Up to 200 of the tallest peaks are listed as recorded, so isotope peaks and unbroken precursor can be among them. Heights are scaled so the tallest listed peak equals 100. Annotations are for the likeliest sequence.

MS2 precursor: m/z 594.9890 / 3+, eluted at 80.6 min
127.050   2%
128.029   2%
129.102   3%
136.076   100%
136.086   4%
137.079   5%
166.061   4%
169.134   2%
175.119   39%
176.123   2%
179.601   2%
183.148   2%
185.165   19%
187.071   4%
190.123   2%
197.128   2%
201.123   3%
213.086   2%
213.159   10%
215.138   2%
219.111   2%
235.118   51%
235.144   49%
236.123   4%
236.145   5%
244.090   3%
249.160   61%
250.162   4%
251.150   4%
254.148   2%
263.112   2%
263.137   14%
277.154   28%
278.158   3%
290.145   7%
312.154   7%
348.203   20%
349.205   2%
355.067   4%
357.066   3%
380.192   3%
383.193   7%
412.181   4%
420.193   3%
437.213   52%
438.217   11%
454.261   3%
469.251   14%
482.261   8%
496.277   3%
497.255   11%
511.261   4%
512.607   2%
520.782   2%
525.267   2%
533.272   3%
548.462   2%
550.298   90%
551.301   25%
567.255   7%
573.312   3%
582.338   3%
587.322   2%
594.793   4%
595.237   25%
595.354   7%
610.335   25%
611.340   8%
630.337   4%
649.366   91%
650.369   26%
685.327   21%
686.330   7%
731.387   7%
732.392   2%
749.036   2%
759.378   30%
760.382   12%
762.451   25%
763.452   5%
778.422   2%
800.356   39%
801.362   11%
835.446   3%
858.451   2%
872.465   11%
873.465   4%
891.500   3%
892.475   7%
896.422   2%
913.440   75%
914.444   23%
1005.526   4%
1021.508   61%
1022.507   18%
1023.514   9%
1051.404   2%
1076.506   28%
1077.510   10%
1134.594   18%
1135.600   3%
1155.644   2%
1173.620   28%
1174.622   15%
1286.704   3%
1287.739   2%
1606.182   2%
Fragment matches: y1 +R 175.119, y2 +D 290.145, y3 +F 437.213, y3^2+ 219.111, y4 +L 550.298, y5 +V 649.366, y6 +I 762.451, y7 +E 891.500, y9 +GG 1005.526, y11 +PA 1173.620, y11^2+ 587.322, y12 +L 1286.704, b2 +YV 263.137, b4 +PH 497.255, b5 +L 610.335, b7 +PA 778.422, b8 +G 835.446, b9 +G 892.475, b10 +E 1021.508, b10^2+ 511.261, b11 +I 1134.594, y3-NH3 420.193, y4-NH3 533.272, a2 235.144, a5 582.338, VP-CO internal 169.134, IV-CO internal 185.165, GE internal 187.071, VP internal 197.128, IV internal 213.159, PH internal 235.118, HL internal 251.150, PHL internal 348.203, PAGGE internal 412.181, PAGGEI internal 525.267, PHLPAG internal 573.312, immonium Y 136.076, immonium Y iso1 137.079, y1 iso1 176.123, PH internal iso1 236.123, a2 iso1 236.145, PHL internal iso1 349.205, y3 iso1 438.217, y4 iso1 551.301, b5 iso1 611.340, y5 iso1 650.369, y6 iso1 763.452, b10 iso1 1022.507, b10 iso2 1023.514, b11 iso1 1135.600, y11 iso1 1174.622
Candidate: YVPHLPAGGEIVLFDR
Confidence in the match: very strong
Elemental formula: C84H127N21O22
Error: -0.7 ppm
Matched intensity: 63%
Backbone bonds with an ion: 12 of 15
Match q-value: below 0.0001
Probable second peptide in the scan: IYLDTDFFR (2+), giving b2 277.154, y5 685.327, y6 800.356, y7 913.440, y8 1076.506

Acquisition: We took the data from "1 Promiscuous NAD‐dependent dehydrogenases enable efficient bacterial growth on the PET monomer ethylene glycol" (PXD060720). Sample source (organism): Paracoccus denitrificans SD1. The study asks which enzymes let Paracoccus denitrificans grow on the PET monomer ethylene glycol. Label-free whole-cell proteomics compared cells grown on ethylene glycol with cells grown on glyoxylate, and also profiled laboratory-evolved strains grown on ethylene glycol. Protease: trypsin. Which instrument and fragmentation? Orbitrap Exploris 480 and HCD.